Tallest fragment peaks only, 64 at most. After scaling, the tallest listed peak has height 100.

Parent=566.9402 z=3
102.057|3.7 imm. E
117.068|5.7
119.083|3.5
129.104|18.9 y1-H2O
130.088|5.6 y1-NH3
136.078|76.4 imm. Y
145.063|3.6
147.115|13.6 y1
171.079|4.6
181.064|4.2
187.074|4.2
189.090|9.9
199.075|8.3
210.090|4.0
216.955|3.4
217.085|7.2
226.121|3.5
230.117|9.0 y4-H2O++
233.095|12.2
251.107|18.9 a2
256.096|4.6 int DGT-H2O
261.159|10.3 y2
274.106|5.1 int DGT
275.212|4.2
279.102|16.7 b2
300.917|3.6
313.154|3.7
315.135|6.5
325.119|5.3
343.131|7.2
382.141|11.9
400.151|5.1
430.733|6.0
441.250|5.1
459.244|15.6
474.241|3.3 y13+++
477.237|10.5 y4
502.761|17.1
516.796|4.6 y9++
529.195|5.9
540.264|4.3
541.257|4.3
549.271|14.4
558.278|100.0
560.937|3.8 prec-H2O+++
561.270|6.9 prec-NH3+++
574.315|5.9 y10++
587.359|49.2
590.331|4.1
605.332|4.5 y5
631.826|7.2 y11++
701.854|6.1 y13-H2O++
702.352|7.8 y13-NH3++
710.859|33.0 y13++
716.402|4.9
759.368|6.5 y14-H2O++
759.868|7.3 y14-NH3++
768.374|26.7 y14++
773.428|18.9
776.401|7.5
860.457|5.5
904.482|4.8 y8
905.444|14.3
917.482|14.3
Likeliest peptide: YDGTN[Deamidated]DKGELKSENK
Confidence: likely
Next best: YDGTN[Deamidated]DKGEIKSENK [unlikely]

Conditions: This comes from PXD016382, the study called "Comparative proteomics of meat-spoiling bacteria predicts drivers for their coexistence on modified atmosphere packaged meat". Experimental condition: material: bacterial cells; medium: meat simulation medium; time: exponential growth phase. The sample was digested using trypsin. MS instrument: Q Exactive HF-X | fragmentation: HCD.